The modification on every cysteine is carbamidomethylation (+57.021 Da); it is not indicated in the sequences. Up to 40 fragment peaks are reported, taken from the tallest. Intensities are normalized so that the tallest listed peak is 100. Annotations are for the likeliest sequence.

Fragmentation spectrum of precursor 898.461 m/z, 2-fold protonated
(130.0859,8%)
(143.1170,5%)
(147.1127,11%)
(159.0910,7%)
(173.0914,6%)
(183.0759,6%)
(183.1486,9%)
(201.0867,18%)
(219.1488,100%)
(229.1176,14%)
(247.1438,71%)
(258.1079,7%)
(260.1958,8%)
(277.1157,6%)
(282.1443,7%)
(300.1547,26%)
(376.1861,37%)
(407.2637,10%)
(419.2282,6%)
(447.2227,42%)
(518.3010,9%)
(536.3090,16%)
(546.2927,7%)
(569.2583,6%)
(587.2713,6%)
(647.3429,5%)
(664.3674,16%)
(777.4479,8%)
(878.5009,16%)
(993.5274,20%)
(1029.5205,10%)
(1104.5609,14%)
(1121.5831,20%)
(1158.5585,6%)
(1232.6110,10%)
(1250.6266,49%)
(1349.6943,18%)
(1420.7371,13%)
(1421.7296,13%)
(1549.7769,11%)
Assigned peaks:
147.1127 → y1 +K
260.1958 → y2 +L
407.2637 → y3 +F
536.3090 → y4 +E
664.3674 → y5 +Q
777.4479 → y6 +L
878.5009 → y7 +T
993.5274 → y8 +D
1121.5831 → y9 +Q
1250.6266 → y10 +E
1349.6943 → y11 +V
1420.7371 → y12 +A
1549.7769 → y13 +E
247.1438 → b2 +FV
376.1861 → b3 +E
447.2227 → b4 +A
546.2927 → b5 +V
130.0859 → y1-NH3
518.3010 → y4-H2O
647.3429 → y5-NH3
1104.5609 → y9-NH3
1232.6110 → y10-H2O
219.1488 → a2
419.2282 → a4
173.0914 → int(EA-CO)
183.0759 → int(EA-H2O)
201.0867 → int(EA)
229.1176 → int(VE)
258.1079 → int(EQ)
277.1157 → int(EF)
282.1443 → int(VEA-H2O)
300.1547 → int(VEA)
1421.7296 → y12 isotope
Top hit: FVEAVEQDTLQEFLK
Match confidence: almost certain
Intensity explained: 93%; Backbone bonds with an ion: 13 of 14; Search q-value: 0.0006; Protein: SH3 domain-binding glutamic acid-rich-like protein 3 (Sh3bgrl3, Q91VW3); Precursor neutral mass: 1794.907 Da; Termini: one end was not made by the enzyme

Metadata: In terms of species, the sample is from Mus musculus. The digestion used trypsin. Fragment spectra were generated by HCD and measured on Q Exactive.